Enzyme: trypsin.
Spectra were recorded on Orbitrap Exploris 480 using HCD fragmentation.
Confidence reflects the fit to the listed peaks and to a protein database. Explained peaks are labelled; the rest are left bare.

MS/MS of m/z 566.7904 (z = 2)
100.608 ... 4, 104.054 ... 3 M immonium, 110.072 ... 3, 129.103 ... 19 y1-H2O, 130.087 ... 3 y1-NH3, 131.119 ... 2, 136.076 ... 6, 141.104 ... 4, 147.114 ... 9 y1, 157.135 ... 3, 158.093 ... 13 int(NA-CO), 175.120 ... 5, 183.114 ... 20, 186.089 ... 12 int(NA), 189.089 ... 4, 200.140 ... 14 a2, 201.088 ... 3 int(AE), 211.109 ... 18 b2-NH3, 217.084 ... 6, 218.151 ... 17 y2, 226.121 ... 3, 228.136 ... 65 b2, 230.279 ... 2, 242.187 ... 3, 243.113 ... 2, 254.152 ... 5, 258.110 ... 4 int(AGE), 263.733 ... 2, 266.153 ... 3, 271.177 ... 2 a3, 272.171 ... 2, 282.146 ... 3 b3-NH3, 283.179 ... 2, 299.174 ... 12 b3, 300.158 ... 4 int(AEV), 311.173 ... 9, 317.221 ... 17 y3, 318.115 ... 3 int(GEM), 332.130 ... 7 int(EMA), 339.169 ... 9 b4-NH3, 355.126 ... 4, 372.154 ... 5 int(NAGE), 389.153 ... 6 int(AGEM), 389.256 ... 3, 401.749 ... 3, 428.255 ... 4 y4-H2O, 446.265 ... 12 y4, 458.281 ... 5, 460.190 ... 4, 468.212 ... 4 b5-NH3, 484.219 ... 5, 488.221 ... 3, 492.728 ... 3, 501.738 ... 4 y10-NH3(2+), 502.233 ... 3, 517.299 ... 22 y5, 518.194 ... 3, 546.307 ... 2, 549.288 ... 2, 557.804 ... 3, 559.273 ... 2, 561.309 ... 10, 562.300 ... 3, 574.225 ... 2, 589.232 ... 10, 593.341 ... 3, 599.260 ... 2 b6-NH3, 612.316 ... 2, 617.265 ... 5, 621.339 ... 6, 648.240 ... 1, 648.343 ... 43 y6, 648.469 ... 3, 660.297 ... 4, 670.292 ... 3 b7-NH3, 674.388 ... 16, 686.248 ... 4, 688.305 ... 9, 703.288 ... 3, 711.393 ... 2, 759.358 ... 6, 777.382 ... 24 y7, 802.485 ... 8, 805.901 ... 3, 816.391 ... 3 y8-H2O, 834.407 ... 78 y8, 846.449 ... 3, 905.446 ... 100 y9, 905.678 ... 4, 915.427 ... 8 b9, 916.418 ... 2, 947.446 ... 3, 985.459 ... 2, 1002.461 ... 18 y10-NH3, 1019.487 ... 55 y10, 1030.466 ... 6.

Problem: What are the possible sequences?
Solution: INAGEMAEVAK, probability 99%

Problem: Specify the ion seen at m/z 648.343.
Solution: You are looking at y6 at m/z 648.343, which corresponds to the last 6 residues (MAEVAK), charge 1+.

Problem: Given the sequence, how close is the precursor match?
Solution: Against the calculated m/z of 566.7870, the error is +6.0 ppm.

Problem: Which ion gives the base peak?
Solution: You are looking at y9 at m/z 905.446, which corresponds to the last 9 residues (AGEMAEVAK), charge 1+.